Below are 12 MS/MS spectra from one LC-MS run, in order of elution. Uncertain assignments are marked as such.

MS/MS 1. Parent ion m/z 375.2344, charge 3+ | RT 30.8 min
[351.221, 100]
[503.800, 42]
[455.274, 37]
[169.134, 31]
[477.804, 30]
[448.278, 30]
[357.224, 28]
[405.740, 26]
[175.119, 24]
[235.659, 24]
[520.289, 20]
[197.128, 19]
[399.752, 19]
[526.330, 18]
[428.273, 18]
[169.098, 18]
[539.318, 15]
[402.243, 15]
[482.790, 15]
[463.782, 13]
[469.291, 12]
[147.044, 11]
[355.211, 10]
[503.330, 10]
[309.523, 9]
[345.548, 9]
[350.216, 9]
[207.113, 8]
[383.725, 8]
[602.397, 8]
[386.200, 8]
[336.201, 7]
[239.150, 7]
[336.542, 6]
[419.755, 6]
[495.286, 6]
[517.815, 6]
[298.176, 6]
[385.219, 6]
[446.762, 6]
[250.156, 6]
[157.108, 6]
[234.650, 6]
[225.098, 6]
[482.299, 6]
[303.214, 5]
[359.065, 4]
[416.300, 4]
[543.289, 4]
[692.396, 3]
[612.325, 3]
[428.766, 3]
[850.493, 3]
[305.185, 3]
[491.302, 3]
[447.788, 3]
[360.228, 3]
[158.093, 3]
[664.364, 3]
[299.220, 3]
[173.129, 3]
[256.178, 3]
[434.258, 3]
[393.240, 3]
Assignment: RSLVISPPVR, uncertain, 45%
Fragment matches:
357.224,b3
175.119,y1
157.108,y1-H2O
234.650,y4^2
158.093,y1-NH3
256.178,y2-H2O

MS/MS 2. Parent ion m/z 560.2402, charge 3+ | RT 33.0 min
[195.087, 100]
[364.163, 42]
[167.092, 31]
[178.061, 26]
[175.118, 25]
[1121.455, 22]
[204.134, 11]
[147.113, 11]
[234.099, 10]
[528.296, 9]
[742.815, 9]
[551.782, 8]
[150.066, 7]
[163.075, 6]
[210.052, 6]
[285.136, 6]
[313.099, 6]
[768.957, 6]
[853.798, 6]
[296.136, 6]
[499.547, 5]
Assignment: GHTGERPYAC[Carbamidomethyl]ADC[Carbamidomethyl]GK, probable, 90%
Fragment matches:
195.087,b2
364.163,y3
167.092,a2
204.134,y2
147.113,y1
742.815,y13^2
296.136,b3

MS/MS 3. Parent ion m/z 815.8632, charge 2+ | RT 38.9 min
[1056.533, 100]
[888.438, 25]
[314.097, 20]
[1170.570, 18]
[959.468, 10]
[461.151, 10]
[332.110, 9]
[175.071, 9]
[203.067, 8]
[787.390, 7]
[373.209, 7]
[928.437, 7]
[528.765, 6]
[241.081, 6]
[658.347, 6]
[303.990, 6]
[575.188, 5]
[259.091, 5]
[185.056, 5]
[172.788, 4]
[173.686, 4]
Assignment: DSEENPATEERPEK, secure, 99%
Fragment matches:
1056.533,y9
888.438,y7
314.097,b3-H2O
1170.570,y10
959.468,y8
461.151,b4
332.110,b3
175.071,a2
203.067,b2
787.390,y6
373.209,y3
528.765,y9^2
241.081,internal EE-H2O
658.347,y5
575.188,b5
259.091,internal EE
185.056,b2-H2O

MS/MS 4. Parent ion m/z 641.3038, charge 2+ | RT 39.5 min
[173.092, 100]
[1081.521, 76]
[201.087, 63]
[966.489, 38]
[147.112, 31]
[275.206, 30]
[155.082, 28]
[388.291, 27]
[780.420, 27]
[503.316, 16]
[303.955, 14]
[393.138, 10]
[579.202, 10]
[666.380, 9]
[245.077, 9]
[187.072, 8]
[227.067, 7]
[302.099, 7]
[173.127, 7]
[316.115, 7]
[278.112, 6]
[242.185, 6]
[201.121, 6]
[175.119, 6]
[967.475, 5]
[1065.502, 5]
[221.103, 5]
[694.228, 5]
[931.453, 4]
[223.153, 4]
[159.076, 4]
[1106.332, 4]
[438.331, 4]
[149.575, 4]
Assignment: AEDGENYDIKK, secure, 99%
Fragment matches:
173.092,a2
1081.521,y9
201.087,b2
966.489,y8
147.112,y1
275.206,y2
388.291,y3
780.420,y6
503.316,y4
393.138,internal NYD
666.380,y5
245.077,internal ED
187.072,internal GE
227.067,internal ED-H2O
302.099,internal EDG
316.115,b3
278.112,internal NY
242.185,internal IK
159.076,internal GE-CO

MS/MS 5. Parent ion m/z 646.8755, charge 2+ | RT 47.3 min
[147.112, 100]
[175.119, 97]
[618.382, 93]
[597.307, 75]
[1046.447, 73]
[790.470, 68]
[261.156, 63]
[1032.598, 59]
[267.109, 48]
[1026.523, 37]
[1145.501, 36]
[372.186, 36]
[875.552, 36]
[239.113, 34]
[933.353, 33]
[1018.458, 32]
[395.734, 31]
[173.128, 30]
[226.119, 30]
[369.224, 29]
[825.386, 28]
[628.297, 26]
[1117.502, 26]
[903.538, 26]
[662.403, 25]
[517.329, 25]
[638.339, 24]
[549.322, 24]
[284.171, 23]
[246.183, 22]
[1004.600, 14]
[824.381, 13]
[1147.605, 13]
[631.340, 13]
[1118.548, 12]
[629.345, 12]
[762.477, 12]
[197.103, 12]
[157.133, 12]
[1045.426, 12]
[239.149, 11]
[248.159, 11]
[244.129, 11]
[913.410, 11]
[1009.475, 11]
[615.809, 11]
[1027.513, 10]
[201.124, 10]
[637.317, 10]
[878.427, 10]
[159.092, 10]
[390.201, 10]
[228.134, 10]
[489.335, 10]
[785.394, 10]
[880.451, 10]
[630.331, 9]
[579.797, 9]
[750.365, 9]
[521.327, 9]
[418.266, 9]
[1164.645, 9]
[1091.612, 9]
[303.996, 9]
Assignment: GRHVVLGAIENK, secure, 99%
Fragment matches:
147.112,y1
790.470,b8
261.156,y2
1032.598,b10
372.186,y3-H2O
875.552,a9
395.734,b8^2
903.538,b9
662.403,b6
549.322,b5
1004.600,a10
631.340,y6
197.103,b2-NH3
244.129,y2-NH3
390.201,y3
521.327,a5

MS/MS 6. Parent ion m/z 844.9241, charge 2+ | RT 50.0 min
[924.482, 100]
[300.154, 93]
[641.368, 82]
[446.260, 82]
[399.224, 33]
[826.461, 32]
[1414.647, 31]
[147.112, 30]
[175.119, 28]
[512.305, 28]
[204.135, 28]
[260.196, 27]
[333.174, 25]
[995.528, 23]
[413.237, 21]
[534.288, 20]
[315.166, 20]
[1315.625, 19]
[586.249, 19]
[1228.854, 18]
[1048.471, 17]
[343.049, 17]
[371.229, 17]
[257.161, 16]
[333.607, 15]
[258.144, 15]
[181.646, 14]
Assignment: RVGLSGAPADAC[Carbamidomethyl]STAQK, probable, 90%
Fragment matches:
924.482,b10
641.368,b7
1414.647,b15
147.112,y1
995.528,b11
534.288,y5
315.166,internal GLSG
1048.471,y10
257.161,y2-H2O
258.144,y2-NH3

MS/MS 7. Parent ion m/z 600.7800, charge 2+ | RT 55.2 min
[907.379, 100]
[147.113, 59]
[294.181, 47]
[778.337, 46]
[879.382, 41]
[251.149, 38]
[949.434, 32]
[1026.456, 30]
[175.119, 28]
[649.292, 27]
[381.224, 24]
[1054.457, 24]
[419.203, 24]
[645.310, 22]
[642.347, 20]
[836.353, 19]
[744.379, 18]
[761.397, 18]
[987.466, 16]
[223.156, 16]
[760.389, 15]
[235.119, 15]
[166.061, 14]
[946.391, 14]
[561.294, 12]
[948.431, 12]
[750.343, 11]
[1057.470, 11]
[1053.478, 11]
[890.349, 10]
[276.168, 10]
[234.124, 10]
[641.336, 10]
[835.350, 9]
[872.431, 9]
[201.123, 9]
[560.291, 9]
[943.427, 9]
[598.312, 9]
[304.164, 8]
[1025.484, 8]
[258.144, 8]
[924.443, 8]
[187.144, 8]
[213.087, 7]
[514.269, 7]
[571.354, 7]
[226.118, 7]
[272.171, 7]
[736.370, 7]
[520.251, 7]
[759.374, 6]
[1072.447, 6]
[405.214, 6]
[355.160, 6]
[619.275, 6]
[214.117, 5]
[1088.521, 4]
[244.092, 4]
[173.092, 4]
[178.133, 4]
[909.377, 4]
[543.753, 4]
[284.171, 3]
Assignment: RFDTEEEFK, secure, 99%
Fragment matches:
907.379,b7
147.113,y1
294.181,y2
778.337,b6
879.382,a7
649.292,b5
419.203,b3
750.343,a6
890.349,b7-NH3
276.168,y2-H2O
520.251,b4
405.214,y3-H2O

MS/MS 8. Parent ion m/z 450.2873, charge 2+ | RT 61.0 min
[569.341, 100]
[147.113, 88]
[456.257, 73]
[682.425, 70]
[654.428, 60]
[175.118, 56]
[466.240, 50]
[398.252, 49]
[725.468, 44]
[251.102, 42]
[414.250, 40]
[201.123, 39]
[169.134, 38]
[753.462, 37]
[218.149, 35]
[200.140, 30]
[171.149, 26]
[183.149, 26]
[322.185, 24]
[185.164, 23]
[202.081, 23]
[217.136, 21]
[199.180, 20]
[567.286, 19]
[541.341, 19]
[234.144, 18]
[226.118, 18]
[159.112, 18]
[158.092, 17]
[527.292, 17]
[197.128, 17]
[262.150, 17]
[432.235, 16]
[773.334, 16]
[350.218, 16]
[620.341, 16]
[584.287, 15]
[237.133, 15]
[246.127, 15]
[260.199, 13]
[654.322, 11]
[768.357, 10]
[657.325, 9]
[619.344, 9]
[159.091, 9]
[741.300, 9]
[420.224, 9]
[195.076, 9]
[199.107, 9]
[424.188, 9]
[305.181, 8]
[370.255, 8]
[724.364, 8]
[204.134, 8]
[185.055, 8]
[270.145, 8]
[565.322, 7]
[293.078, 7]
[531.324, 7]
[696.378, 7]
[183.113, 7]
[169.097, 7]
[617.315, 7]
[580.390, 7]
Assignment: RGLEILAK, probable, 95%
Fragment matches:
569.341,b5
147.113,y1
456.257,b4
682.425,b6
654.428,a6
725.468,a7
201.123,y2-NH3
753.462,b7
218.149,y2
200.140,y2-H2O

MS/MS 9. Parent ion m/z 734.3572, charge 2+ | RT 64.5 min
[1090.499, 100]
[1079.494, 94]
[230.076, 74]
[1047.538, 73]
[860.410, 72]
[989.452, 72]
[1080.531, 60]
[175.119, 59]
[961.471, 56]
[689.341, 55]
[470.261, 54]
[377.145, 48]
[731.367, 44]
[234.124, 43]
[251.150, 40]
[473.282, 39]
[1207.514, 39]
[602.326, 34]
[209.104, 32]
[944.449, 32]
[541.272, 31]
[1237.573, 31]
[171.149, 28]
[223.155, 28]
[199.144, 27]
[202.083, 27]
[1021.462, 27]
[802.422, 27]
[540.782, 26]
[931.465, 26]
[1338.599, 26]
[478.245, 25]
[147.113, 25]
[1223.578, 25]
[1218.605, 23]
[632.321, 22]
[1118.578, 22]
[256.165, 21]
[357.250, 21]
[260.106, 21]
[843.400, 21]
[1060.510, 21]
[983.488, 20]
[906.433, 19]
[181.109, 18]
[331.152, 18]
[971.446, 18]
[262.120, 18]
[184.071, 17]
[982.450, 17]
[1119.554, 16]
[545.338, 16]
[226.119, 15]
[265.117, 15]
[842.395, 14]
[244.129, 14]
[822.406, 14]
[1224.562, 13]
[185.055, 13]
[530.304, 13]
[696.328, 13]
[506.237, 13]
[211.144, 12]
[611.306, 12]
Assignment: KDYEEIGPSIC[Carbamidomethyl]R picked at isotope +1, probable, 90%
Fragment matches:
175.119,y1
689.341,y6
802.422,y7
931.465,y8
1338.599,y11
1223.578,y10
632.321,y5
1060.510,y9
226.119,b2-H2O
244.129,b2

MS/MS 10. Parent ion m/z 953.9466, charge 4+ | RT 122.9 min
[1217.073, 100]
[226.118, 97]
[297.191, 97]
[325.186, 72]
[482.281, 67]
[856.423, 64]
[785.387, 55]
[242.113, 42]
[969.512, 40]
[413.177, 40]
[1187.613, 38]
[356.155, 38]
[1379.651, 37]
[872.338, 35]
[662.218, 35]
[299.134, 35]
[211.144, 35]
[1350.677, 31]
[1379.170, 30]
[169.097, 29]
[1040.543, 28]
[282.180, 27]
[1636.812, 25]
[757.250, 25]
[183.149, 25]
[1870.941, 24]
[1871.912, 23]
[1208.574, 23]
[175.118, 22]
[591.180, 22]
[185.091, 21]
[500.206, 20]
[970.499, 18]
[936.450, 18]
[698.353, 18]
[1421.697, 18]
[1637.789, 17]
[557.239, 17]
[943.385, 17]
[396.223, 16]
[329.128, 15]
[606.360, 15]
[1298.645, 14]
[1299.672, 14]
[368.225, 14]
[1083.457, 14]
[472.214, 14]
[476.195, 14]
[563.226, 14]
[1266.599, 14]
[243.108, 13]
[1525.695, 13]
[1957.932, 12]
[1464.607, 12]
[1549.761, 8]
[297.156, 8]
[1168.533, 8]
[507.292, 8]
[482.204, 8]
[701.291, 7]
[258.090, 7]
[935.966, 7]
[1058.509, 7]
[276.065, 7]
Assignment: [Acetyl]-AAGGGGSC[Carbamidomethyl]DPLAPAGVPC[Carbamidomethyl]AFSPHSQAYFALASTDGHLR, secure, 99%
Fragment matches:
1217.073,y22^2
226.118,internal PAG
325.186,internal PAGV
482.281,y4
856.423,y8
785.387,y7
242.113,b3
969.512,y9
413.177,b6
1187.613,y11
356.155,b5
299.134,b4
211.144,internal PL
1350.677,y12
1379.170,y26^2
169.097,internal AP
1040.543,y10
282.180,internal PLA
1636.812,y15
757.250,b9-H2O
183.149,internal PL-CO
1870.941,y17
1208.574,y22-NH3^2
175.118,y1
185.091,b2
500.206,b7
698.353,y6
1421.697,y13
329.128,internal PC[Carbamidomethyl]A
472.214,a7
476.195,internal PC[Carbamidomethyl]AF
563.226,internal PC[Carbamidomethyl]AFS
1266.599,y23^2
243.108,internal AGGG
1957.932,y18
1549.761,y14
297.156,internal APAG
1168.533,y21^2
507.292,internal PLAPAG
482.204,b7-H2O
258.090,internal PC[Carbamidomethyl]
935.966,y17^2
276.065,internal C[Carbamidomethyl]D

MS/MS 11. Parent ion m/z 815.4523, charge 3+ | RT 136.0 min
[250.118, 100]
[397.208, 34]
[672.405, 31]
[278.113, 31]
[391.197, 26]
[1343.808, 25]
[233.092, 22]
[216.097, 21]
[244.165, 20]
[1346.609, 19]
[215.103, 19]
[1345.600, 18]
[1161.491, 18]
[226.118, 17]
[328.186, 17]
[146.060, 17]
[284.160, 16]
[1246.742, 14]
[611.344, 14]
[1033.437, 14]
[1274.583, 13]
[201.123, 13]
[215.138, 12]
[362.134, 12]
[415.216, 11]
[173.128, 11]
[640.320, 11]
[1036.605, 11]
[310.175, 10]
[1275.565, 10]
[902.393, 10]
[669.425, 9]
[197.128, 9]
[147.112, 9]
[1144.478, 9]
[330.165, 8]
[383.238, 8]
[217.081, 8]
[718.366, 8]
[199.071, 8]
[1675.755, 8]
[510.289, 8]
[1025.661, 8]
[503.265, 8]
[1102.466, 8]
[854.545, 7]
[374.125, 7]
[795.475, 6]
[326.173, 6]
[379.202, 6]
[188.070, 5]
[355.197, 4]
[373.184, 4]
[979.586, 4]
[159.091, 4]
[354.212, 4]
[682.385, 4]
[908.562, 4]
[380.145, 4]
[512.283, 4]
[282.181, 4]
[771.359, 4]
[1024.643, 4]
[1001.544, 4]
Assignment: [Acetyl]-ATLSLTVNSGDPPLGALLAVEHVK, secure, 99%
Fragment matches:
397.208,b4-H2O
672.405,y13^2
1343.808,y13
215.103,b2
328.186,b3
1246.742,y12
611.344,y5
415.216,b4
1036.605,y10
310.175,b3-H2O
147.112,y1
383.238,y3
510.289,b5-H2O
795.475,y7
979.586,y9
682.385,y6
908.562,y8
512.283,y4

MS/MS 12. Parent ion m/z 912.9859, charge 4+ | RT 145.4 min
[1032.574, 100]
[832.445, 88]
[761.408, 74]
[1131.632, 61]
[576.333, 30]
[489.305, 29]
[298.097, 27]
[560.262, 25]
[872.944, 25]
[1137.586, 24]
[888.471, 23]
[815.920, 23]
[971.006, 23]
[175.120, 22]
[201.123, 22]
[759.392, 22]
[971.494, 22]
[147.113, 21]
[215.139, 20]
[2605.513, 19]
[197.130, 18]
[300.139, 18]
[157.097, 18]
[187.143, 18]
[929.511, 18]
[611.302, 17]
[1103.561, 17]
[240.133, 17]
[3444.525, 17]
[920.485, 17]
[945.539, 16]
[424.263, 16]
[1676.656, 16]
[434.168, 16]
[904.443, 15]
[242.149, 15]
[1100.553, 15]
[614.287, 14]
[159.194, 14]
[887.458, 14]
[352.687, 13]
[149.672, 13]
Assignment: HC[Carbamidomethyl]TVLSNNIDHLLLNLTLSDIMVSLANASTLQK, probable, 90%
Fragment matches:
1032.574,y10
832.445,y8
761.408,y7
1131.632,y11
576.333,y5
489.305,y4
298.097,b2
872.944,b15^2
1137.586,b20^2
815.920,b14^2
971.006,b17-H2O^2
201.123,internal TV
759.392,b13^2
971.494,b17-NH3^2
147.113,y1
215.139,internal LT
197.130,internal LT-H2O
187.143,internal LT-CO
611.302,b5
920.485,b16-H2O^2
945.539,y9
242.149,internal LQ
887.458,y17-H2O^2

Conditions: Species sampled: Homo sapiens. The study asks how loss of the E3 ubiquitin ligase TRAF7, mutated in meningioma, rewires the proteome of primary meningeal cells. These shotgun proteome runs likely compare TRAF7 knockdown (shTRAF7) with GFP control knockdown (shGFP), in triplicate. Tryptic digests of meningeal cells; about 3 µg peptides on an Ultimate 3000 RSLCnano with in-house C18 column and 140 min gradient, coupled to a Q Exactive HF; data-dependent top-16 acquisition, positive mode, HCD. Conditions of this sample: material: primary meningeal cells; extract: tryptic digest, total proteome. Enzymatic digestion was performed using trypsin. Run on Q Exactive HF.